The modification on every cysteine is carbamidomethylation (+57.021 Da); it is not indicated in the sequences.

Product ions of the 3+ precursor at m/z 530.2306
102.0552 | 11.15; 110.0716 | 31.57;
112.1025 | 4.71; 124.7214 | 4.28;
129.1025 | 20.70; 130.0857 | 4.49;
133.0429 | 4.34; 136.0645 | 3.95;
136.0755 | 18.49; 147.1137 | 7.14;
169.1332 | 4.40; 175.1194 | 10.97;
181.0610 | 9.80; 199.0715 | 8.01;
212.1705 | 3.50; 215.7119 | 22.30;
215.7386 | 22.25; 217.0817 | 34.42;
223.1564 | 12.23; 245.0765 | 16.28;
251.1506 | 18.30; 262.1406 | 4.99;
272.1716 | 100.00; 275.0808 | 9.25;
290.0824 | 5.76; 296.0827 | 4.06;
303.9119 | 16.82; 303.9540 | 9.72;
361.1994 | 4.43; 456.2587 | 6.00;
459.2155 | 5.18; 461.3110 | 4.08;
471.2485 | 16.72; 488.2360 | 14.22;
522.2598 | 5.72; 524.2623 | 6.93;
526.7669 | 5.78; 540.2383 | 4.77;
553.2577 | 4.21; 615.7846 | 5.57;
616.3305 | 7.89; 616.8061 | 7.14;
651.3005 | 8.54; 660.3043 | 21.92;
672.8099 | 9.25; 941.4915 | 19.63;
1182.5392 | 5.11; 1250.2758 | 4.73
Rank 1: DENCEPVEKPEDK
Estimated probability: 0.99
Formula: C64H101N17O28S | Precursor error: -1.4 ppm | Matched intensity: 31% | Neutral mass: 1587.670 Da
Fragment matches: [(147.1137, "y1 +K"), (262.1406, "y2 +D"), (488.2360, "y4 +PE"), (616.3305, "y5 +K"), (941.4915, "y8 +PVE"), (471.2485, "y8(2+)"), (615.7846, "y10(2+) +CE"), (672.8099, "y11(2+) +N"), (245.0765, "b2 +DE"), (129.1025, "y1-H2O"), (130.0857, "y1-NH3"), (526.7669, "y9-H2O(2+)"), (217.0817, "a2"), (102.0552, "imm(E)"), (133.0429, "imm(C(cam))")]

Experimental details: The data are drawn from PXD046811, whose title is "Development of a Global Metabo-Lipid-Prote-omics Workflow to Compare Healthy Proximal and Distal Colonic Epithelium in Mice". Origin (species): Mus musculus. Recorded for this sample: genotype: wild type; health: healthy. Protein cleavage by trypsin. Tandem mass spectra were obtained on Q Exactive HF-X by means of HCD fragmentation.